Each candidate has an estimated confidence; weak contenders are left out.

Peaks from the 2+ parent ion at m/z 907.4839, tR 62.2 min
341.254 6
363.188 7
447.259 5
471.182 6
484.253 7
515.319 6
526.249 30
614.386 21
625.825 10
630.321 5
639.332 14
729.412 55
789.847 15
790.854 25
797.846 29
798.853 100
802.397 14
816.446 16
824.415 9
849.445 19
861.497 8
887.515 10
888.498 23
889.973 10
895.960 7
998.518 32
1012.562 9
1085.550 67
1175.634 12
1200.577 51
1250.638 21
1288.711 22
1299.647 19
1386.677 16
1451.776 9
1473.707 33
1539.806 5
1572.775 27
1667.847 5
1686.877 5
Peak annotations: {"y3 +SEK": 363.188, "y4 +Y": 526.249, "y5 +I": 639.332, "y6 +Y": 802.397, "y8 +PV": 998.518, "y9 +S": 1085.550, "y10 +D": 1200.577, "y11 +V": 1299.647, "y12 +S": 1386.677, "y13 +S": 1473.707, "y14 +V": 1572.775, "b3 +KIV": 341.254, "b5 +SS": 515.319, "b6 +V": 614.386, "b7 +D": 729.412, "b8 +S": 816.446, "b10 +PV": 1012.562, "b11 +Y": 1175.634, "b12 +I": 1288.711, "b13 +Y": 1451.776, "b15 +SE": 1667.847}
Proposed peptide: KIVSSVDSPVYIYSEK
Probability: 99%
Formula: C83H132N18O27; Theoretical neutral mass: 1812.9509 Da; Error: +1.3 ppm; Share of listed intensity explained: 60%; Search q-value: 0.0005

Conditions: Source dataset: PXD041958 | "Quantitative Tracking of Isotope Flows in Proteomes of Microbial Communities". The study develops a proteomic stable isotope probing method that identifies and quantifies 15N incorporation into thousands of proteins from microbial community samples. It was validated with acid mine drainage biofilm standards of known 15N enrichment and then used to follow 15N flow from established into regrowing biofilms over time. These runs are repeat injections of one dynamic SIP sample at the first time point. Experimental condition: organism: acid mine drainage microbial community; material: biofilm; time: time point 0; setting: laboratory bioreactor, 40 °C, aerobic. Proteolysis: trypsin. Instrument: LTQ Orbitrap Velos; fragmentation: CID.